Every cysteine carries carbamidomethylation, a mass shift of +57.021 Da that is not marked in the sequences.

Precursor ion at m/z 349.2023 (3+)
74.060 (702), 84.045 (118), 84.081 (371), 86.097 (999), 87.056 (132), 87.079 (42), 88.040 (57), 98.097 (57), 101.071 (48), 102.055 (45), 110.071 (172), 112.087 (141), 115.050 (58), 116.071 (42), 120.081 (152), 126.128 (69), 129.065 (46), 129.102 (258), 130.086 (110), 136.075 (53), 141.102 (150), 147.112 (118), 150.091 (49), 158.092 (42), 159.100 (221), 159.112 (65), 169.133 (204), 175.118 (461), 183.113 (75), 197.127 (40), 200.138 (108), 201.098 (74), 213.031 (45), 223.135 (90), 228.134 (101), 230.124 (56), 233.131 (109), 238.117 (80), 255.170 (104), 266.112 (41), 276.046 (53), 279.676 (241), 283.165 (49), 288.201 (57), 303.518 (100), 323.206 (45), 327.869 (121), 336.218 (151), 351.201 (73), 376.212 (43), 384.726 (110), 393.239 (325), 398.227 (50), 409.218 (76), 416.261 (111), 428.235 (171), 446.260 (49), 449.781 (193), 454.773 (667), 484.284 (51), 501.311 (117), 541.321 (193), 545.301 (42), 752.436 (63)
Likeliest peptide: M(ox)LNILNRR [50%] / M(ox)LNIINRR [50%]
Annotated peaks for the leading candidate: 175.118 y1, 223.135 y3(2+), 279.676 y4(2+), 336.218 y5(2+), 393.239 y6(2+), 449.781 y7(2+), 158.092 y1-NH3, 428.235 y3-NH3, 541.321 y4-NH3, 384.726 y6-NH3(2+), 197.127 b2-CH4SO, 233.131 a2, 327.869 precursor-CH4SO(3+), 86.097 imm L/I, 87.056 imm N, 112.087 imm R-NH3

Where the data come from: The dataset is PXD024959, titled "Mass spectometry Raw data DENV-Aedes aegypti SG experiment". The study's record names Aedes aegypti and Dengue virus. Peptides were generated by digestion with trypsin.